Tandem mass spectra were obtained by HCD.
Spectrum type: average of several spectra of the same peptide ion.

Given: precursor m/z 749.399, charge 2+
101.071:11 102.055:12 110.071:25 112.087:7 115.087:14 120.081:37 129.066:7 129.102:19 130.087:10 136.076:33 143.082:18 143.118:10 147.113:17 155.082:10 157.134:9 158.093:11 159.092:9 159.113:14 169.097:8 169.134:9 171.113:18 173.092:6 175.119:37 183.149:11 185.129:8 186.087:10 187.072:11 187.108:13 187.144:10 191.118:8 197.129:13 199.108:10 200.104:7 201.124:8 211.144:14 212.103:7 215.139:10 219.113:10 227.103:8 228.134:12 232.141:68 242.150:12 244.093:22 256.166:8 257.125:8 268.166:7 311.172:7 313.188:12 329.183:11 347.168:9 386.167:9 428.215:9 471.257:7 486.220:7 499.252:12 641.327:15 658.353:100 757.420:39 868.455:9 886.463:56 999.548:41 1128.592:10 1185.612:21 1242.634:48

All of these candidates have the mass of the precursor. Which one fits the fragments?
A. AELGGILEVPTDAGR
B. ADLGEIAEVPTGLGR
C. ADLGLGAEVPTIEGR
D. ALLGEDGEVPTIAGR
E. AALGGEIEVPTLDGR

E, namely AALGGEIEVPTLDGR. b and y ions matched to peaks: 3 for A, 4 for B, 3 for C, 3 for D and 14 for E.

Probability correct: 99%
Labelled peaks: [(175.119, "y1"), (232.141, "y2"), (347.168, "y3"), (658.353, "y6"), (757.420, "y7"), (886.463, "y8"), (999.548, "y9"), (1128.592, "y10"), (1185.612, "y11"), (1242.634, "y12"), (143.082, "b2"), (256.166, "b3"), (313.188, "b4"), (499.252, "b6"), (158.093, "y1-NH3"), (641.327, "y6-NH3"), (868.455, "y8-H2O"), (115.087, "a2"), (471.257, "a6"), (143.118, "internal-LG-CO"), (157.134, "internal-AL-CO"), (169.134, "internal-VP-CO"), (171.113, "internal-LG"), (185.129, "internal-AL"), (187.072, "internal-GE"), (187.144, "internal-TL-CO"), (197.129, "internal-VP"), (199.108, "internal-PT"), (215.139, "internal-TL"), (228.134, "internal-LGG"), (242.150, "internal-ALG"), (244.093, "internal-GGE"), (102.055, "imm(E)"), (112.087, "imm(R-NH3)")]